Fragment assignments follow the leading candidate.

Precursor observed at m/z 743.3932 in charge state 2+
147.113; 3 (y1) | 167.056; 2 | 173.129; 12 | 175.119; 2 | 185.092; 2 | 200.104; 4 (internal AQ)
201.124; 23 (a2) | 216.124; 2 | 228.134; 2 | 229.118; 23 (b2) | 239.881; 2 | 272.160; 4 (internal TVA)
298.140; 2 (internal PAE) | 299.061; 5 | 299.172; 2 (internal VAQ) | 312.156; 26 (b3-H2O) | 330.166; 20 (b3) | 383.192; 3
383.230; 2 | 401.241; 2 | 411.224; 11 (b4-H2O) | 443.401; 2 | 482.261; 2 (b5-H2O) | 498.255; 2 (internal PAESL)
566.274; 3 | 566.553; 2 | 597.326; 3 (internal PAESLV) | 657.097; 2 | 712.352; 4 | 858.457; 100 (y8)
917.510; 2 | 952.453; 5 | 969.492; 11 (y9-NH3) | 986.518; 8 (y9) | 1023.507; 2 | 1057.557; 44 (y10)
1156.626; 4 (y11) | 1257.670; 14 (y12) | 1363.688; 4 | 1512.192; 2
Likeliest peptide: VETVAQPAESLVDK
Confidence: 0.90
Elemental formula: C64H108N16O24
Theoretical neutral mass: 1484.7722 Da
Precursor mass error: -0.3 ppm
Intensity explained: 83%
Backbone bonds with an ion: 6 of 13
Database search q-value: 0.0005
Source protein: MKIAA3013 protein (Scaf11, Q6ZPE9)

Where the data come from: The sample comes from Mus musculus. Protease used: trypsin. Instrument of acquisition: Q Exactive HF. Processing: isotope clusters collapsed and converted to charge 1; other peaks left as measured.